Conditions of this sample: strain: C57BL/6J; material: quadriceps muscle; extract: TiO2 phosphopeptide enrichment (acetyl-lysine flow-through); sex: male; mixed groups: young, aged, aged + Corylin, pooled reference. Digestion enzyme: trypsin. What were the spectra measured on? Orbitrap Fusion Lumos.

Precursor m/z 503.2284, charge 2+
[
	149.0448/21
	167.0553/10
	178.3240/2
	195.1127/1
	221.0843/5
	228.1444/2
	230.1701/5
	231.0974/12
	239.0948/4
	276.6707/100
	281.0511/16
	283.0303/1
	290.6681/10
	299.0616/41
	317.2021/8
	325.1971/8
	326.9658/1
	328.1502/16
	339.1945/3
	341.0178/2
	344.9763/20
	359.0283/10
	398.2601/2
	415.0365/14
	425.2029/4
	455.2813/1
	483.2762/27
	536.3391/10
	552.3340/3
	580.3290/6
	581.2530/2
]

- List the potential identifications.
  (tmt)-SPS(ph)PPPD
How sure: secure, 98%

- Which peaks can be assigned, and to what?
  {"483.2762": "b3-98", "328.1502": "y3", "231.0974": "y2", "317.2021": "b1", "580.3290": "b4-98", "230.1701": "tag ion", "425.2029": "y4", "581.2530": "b3"}

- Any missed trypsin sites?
  Missed cleavages: none.